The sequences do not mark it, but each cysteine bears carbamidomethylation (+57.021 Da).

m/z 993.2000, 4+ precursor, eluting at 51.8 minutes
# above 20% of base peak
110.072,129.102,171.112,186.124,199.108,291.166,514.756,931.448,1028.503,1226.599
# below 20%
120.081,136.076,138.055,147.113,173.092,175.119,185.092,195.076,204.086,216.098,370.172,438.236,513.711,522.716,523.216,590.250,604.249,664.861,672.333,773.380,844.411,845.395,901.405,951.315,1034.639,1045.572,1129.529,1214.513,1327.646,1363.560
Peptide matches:
* DSGKSEESSHYSTEKESEKTAESQTPTPSATSFFSGK with an M+1 precursor, 90%
Calculated monoisotopic mass: 3967.7719 Da; Bond coverage: 12 of 36; Source protein: Double-stranded RNA-specific adenosine deaminase (ADAR, P55265); Protein positions: 577-613; Organism: Homo sapiens; Neutral mass: 3968.771 Da (M+1 peak); Stretches of unproven order: D1-E6, E7-H10, Y11-Q24, P26-T27, S32-F33, S35-G36
Ions assigned:
* 110.072 = Imm-H
* 120.081 = Imm-F
* 129.102 = y1-H2O+
* 136.076 = Imm-Y
* 147.113 = y1+
* 171.112 = TP-CO internal
* 173.092 = TA internal
* 185.092 = PS internal
* 186.124 = y2-H2O+
* 199.108 = TP internal
* 216.098 = SQ internal
* 291.166 = y3+
* 370.172 = b4-H2O+
* 438.236 = y4+
* 513.711 = b10-H2O++
* 514.756 = y10++
* 522.716 = b10++
* 523.216 = b10++ M+1
* 604.249 = b6+
* 672.333 = y6+
* 773.380 = y7+
* 844.411 = y8+
* 931.448 = y9+
* 1028.503 = y10+
* 1226.599 = y12+
* 1327.646 = y13+
* 1363.560 = b25-NH3++

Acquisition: The sample is from Homo sapiens. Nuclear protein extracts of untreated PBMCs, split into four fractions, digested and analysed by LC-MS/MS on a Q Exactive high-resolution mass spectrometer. Enzyme: trypsin. The spectra were recorded with HCD fragmentation.